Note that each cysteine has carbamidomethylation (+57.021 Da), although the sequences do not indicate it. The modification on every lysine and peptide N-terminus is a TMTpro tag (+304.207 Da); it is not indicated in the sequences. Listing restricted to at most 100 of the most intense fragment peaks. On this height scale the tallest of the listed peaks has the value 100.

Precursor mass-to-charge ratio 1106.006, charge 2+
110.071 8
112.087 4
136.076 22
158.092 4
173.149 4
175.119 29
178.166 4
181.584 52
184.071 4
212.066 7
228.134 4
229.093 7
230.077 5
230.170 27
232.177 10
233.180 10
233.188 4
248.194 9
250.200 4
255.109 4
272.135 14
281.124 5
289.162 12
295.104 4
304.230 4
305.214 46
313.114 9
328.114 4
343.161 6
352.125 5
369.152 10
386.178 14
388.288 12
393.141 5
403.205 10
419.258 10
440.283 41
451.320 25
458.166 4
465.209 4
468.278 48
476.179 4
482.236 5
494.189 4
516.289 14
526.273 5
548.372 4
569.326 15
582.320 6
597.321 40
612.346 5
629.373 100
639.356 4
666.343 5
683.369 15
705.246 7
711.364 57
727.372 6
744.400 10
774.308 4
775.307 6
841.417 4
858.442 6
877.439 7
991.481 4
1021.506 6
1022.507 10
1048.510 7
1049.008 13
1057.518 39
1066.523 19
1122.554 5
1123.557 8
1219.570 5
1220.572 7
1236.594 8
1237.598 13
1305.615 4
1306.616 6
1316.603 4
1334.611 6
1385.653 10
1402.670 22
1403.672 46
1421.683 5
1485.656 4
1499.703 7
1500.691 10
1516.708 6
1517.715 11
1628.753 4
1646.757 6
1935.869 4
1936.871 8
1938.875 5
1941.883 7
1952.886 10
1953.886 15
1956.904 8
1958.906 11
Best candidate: YENPS(ph)NTYNDLLNNR
Confidence: almost certain
Monoisotopic mass: 2209.9966 Da
Interpreted peaks: 112.09 [immonium R-NH3] | 136.08 [immonium Y] | 158.09 [y1-NH3] | 175.12 [y1] | 228.13 [int. LN] | 229.09 [int. NN] | 230.08 [int. ND] | 272.14 [y2-NH3] | 289.16 [y2] | 305.21 [cleaved tag] | 343.16 [int. NDL] | 386.18 [y3-NH3] | 393.14 [int. YND] | 403.21 [y3] | 440.28 [a1] | 468.28 [b1] | 494.19 [int. TYND] | 516.29 [y4] | 569.33 [a2] | 597.32 [b2] | 612.35 [y5-NH3] | 629.37 [y5] | 683.37 [a3] | 711.36 [b3] | 727.37 [y6-NH3] | 744.40 [y6] | 841.42 [y7-NH3] | 858.44 [y7] | 877.44 [b5-H3PO4] | 991.48 [b6-H3PO4] | 1021.51 [y8] | 1122.55 [y9] | 1219.57 [y10-NH3] | 1220.57 [y10-NH3+i] | 1236.59 [y10] | 1305.62 [y11-H3PO4] | 1402.67 [y12-H3PO4] | 1516.71 [y13-H3PO4]

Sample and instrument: organism=Plasmodium falciparum 3D7. Sample conditions: strain: 3D7; material: schizonts; treatment: compound 2 for 2 h then washout for 15 min; extract: phosphopeptides (SMOAC TiO2 and Fe-NTA), high pH reversed-phase fraction; tmt mix: PKG-GFP control, pkg T695A and pkg T695E lines (rapamycin treated), 3 biological x 2 technical replicates; fraction: 4. Peptides were generated by digestion with trypsin. Fragmentation: HCD; instrument: Orbitrap Eclipse.